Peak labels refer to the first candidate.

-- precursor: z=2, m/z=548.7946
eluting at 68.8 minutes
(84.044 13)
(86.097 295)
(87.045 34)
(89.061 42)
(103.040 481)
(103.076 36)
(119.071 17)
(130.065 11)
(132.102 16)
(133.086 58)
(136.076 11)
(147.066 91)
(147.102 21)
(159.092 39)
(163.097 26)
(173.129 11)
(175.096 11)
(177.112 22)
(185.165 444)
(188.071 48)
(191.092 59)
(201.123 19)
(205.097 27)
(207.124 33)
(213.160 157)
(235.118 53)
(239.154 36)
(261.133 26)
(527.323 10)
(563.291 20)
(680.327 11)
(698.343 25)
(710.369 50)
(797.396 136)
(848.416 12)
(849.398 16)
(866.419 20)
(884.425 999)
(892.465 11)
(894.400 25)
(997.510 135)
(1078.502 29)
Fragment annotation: 205.097: y1 +W | 563.291: y4 +RTT | 710.369: y5 +F | 797.396: y6 +S | 884.425: y7 +S | 997.510: y8 +L | 213.160: b2 +VL | 866.419: y7-18 | 185.165: a2 | 173.129: internal-LS-28 | 201.123: internal-LS | 86.097: Imm-L/I | 159.092: Imm-W
Potential peptides:
1. VLSSFRTTW (99%)
Mods: none | Theoretical neutral mass: 1095.5713 Da | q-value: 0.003 | Species: Homo sapiens | Precursor neutral mass: 1095.575 Da

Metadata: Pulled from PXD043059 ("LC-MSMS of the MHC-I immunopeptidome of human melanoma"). Organism of origin: Homo sapiens. Conditions of this sample: extract: MHC class I immunoprecipitated peptides. No enzymatic digestion preceded the measurement of these peptides. The data come from orbitrap.